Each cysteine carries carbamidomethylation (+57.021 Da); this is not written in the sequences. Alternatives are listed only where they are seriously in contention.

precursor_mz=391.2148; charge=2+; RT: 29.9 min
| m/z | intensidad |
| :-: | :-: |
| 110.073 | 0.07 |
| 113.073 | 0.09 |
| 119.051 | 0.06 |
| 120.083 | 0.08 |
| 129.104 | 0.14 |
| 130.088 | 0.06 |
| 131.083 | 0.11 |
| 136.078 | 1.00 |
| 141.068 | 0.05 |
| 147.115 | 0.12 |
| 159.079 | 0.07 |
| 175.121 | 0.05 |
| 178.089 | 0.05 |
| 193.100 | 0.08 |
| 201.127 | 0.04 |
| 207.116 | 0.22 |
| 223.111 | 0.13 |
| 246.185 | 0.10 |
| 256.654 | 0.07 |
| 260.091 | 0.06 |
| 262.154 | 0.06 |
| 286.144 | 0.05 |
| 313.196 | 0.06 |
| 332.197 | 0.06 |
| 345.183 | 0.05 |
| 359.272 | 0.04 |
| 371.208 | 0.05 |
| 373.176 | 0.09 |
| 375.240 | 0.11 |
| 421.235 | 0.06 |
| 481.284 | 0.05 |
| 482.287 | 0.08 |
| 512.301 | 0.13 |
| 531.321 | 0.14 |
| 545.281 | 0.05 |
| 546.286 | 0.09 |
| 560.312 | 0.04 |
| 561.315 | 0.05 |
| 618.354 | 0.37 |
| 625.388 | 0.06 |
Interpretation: YSGDIVK
Conf.: very high, 99%
Runners-up: none in contention
Modifications: none | Formula: C35H56N8O12 | Share of listed intensity explained: 53% | Cleavages seen: 5 of 6 | Measured neutral mass: 780.415 Da | Order not shown by the fragments: G3-D4
Marked peaks: y1-H2O 129.104, y1-NH3 130.088, immonium Y 136.078, y1 147.115, a2 223.111, y2 246.185, int. SGD 260.091, int. GDI 286.144, y3 359.272, int. SGDI 373.176, y5 531.321, y6 618.354

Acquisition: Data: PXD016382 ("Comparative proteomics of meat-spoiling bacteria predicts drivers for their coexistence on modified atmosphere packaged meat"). Sample details: material: bacterial cells; medium: meat simulation medium; time: exponential growth phase. The sample was digested using trypsin. MS2 spectra: HCD, acquired on Q Exactive HF-X.